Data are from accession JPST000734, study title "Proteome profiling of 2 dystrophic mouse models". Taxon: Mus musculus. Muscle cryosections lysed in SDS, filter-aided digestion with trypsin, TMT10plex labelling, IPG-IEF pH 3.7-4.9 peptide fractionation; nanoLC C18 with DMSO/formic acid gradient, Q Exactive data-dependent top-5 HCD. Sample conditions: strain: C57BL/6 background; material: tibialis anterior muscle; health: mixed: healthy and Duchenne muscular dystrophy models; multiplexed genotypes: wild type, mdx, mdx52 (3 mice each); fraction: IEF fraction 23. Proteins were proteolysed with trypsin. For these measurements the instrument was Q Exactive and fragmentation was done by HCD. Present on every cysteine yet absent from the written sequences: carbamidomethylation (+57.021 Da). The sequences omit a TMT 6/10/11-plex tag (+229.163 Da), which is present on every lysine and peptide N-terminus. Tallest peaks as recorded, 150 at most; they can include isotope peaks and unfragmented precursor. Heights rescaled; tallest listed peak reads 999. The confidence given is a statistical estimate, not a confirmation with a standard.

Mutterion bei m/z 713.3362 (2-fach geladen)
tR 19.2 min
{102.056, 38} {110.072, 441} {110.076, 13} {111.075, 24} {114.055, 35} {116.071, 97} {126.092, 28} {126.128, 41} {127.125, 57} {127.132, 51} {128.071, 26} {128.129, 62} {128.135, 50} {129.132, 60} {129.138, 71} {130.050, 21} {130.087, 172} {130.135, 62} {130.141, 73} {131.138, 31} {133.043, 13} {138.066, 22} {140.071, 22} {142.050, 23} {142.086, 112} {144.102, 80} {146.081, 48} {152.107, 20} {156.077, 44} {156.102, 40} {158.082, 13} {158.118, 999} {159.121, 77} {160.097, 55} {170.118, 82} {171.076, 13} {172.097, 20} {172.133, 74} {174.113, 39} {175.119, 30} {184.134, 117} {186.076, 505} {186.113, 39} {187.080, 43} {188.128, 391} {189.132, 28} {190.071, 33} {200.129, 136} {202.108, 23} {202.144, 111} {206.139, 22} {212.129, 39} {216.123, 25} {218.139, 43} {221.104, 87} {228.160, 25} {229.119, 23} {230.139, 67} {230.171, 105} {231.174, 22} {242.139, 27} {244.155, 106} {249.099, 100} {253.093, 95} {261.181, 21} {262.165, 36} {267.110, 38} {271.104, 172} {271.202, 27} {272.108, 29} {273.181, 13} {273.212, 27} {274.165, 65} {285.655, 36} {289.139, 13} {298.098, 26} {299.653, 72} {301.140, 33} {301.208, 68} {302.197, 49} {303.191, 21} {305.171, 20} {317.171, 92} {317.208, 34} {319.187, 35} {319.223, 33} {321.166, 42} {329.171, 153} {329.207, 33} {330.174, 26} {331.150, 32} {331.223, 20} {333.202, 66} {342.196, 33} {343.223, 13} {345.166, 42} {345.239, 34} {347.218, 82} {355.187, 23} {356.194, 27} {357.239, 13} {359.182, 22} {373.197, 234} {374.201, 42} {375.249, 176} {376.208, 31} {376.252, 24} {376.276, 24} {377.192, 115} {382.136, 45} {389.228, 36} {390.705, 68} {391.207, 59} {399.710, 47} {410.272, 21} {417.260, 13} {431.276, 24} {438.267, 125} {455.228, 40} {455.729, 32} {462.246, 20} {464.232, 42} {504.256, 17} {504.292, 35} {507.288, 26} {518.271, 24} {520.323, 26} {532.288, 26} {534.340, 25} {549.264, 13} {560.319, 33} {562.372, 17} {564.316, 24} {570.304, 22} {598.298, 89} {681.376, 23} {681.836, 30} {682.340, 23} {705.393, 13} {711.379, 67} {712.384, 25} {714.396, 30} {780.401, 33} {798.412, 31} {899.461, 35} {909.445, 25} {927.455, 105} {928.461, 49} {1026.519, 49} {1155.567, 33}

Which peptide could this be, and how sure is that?
AHCLSEVEHD, probability 0.99

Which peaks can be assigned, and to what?
102.056  immonium E
110.072  immonium H
111.075  immonium H isotope
126.128  reporter
127.125  reporter
127.132  reporter
128.129  reporter
128.135  reporter
129.132  reporter
129.138  reporter
130.135  reporter
130.141  reporter
131.138  reporter
133.043  immonium C(cam)
230.171  tag ion
231.174  tag ion isotope
253.093  y2-H2O
271.104  y2
272.108  y2 isotope
273.212  a1
301.208  b1
382.136  y3-H2O
390.705  b5-H2O 2+
391.207  b5-H2O 2+ isotope
399.710  b5 2+
410.272  a2
438.267  b2
455.228  b6-H2O 2+
455.729  b6-H2O 2+ isotope
464.232  b6 2+
570.304  a3
598.298  b3
711.379  b4
712.384  b4 isotope
780.401  b5-H2O
798.412  b5
899.461  a6
909.445  b6-H2O
927.455  b6
928.461  b6 isotope
1026.519  b7
1155.567  b8

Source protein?
Albumin (Alb, P07724), residues 311 to 320.

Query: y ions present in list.
y2.

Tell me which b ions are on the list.
b1, b2, b3, b4, b5, b6, b7 and b8.